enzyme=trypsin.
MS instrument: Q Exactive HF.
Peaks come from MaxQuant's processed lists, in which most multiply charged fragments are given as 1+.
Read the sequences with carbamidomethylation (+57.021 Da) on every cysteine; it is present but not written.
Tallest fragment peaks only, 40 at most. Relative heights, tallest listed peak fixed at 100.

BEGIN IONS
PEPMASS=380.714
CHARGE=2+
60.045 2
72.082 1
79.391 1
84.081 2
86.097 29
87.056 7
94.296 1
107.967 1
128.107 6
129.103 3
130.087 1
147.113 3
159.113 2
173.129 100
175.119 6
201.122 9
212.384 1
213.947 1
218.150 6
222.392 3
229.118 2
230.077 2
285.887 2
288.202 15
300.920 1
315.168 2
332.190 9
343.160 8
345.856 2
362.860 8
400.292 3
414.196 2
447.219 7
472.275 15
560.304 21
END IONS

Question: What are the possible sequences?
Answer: SIIDNAK, 99%

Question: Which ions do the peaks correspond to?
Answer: 60.045 -> a1, 84.081 -> Imm-K-NH3, 86.097 -> Imm-L/I, 87.056 -> Imm-N, 129.103 -> y1-H2O, 130.087 -> y1-NH3, 147.113 -> y1, 173.129 -> a2, 201.122 -> b2, 218.150 -> y2, 229.118 -> int(ID), 230.077 -> int(DN), 315.168 -> y3-NH3, 332.190 -> y3, 343.160 -> int(IDN), 414.196 -> int(IDNA), 447.219 -> y4, 560.304 -> y5

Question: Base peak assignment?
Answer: Peak m/z 173.129 -> a2: the first 2 residues (SI), charge 1+, minus CO.

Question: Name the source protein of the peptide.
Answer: NADP-dependent oxidoreductase domain-containing protein (VDGE_30131, A0A444RN71), residues 306 to 312; number of other genes with the same peptide: 1.

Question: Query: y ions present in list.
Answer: y1, y2, y3, y4 and y5.